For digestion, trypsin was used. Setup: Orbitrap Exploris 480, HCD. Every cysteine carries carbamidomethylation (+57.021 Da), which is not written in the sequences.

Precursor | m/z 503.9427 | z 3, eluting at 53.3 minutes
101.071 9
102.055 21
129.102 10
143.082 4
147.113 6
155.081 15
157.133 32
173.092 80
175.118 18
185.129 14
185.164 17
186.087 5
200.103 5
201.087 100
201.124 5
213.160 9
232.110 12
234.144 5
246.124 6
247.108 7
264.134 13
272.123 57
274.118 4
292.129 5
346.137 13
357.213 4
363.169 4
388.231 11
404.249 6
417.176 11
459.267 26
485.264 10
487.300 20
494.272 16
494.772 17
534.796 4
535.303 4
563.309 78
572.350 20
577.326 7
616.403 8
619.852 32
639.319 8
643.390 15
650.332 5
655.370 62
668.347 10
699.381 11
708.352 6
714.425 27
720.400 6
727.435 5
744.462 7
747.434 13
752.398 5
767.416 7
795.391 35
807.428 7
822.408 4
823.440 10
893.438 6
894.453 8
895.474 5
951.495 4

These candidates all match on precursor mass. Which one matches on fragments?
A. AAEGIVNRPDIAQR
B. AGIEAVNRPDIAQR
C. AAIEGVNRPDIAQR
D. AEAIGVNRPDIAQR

It is D, AEAIGVNRPDIAQR.

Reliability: very high
Peak identities:
- 101.07: immonium Q
- 102.06: immonium E
- 157.13: int(AI-CO)
- 173.09: a2
- 175.12: y1
- 185.13: int(AI)
- 201.09: b2
- 272.12: b3
- 485.26: y8^2
- 487.30: y4
- 534.80: y9^2
- 563.31: y10^2
- 619.85: y11^2
- 655.37: y12^2
- 668.35: b13^2
- 699.38: y6
Apparently also in the isolation window: AAGRPAGSVQLVAVSK, 3+, precursor 504.30. Ions: b2 143.08, y1 147.11, b3 200.10, y2 234.14, y4 404.25, y6 616.40, y7 744.46, b9 767.42, b10 895.47